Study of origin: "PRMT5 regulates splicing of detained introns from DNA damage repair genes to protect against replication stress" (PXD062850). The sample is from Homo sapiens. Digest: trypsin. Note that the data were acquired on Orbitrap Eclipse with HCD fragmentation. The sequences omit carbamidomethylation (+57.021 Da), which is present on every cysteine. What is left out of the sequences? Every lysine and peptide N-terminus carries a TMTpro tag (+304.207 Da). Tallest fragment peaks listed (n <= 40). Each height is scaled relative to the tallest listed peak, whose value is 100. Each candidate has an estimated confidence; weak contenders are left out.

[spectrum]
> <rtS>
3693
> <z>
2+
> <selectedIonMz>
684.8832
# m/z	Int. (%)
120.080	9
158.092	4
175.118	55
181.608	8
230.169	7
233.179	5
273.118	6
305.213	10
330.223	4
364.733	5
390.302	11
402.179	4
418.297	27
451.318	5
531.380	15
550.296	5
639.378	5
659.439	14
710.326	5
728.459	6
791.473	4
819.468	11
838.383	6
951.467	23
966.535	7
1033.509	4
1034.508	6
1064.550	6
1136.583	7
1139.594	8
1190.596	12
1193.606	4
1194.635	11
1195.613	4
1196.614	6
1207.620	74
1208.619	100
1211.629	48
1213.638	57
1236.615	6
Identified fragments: 175.118: y1 +R | 550.296: y4 +FLD | 710.326: y5 +C | 838.383: y6 +Q | 951.467: y7 +L | 418.297: b1 +I | 531.380: b2 +L | 659.439: b3 +Q | 819.468: b4 +C | 966.535: b5 +F | 1194.635: b7 +LD | 158.092: y1-17 | 273.118: y2-17 | 390.302: a1 | 791.473: a4 | 402.179: int(LQC) | 120.080: immonium F | 305.213: intact tag
Putative IDs:
1. ILQCFLDR (confidence 99%)
Modified residues: only the fixed ones
Calculated monoisotopic mass: 1367.7556 Da
Intensity explained: 37%
From protein: Cysteine protease ATG4A (ATG4A, Q8WYN0)
Location: 114-121
Residues whose order the peaks leave open: L6-D7